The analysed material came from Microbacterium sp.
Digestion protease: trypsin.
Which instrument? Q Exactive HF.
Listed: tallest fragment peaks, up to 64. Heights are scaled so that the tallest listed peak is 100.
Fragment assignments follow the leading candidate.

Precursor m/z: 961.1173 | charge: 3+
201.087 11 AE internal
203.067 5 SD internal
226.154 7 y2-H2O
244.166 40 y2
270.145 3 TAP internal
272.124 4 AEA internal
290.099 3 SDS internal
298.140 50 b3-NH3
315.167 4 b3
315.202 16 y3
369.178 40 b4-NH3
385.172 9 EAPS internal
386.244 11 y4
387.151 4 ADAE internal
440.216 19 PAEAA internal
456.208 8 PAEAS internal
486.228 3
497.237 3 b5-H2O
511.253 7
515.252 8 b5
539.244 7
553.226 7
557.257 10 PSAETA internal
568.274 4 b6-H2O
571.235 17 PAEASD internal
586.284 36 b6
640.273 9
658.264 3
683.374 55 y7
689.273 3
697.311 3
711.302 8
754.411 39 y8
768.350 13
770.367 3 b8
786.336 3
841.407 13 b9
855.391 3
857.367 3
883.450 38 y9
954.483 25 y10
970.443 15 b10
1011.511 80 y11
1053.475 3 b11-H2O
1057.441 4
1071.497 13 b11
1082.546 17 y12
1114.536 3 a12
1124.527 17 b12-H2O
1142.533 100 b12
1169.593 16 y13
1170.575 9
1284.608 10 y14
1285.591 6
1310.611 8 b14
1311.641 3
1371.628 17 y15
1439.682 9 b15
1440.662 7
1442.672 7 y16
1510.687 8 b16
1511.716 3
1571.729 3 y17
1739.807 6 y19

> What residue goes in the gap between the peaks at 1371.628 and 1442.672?
The observed gap, 71.044, agrees with the residue mass of alanine (A), 71.037.

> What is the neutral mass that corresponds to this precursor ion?
Take the m/z, subtract 1.00728, multiply what remains by 3, and you get 2880.330 Da.

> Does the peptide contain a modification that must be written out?
Nope.

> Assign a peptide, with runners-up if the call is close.
KADAEAPSAETAPAEASDSAGAEAPAEAAPK, very strong

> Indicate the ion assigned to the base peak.
m/z 1142.533 is labelled b12, which refers to the first 12 residues (KADAEAPSAETA), charge 1+.

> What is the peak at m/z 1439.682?
Peak m/z 1439.682 -> b15: the first 15 residues (KADAEAPSAETAPAE), charge 1+.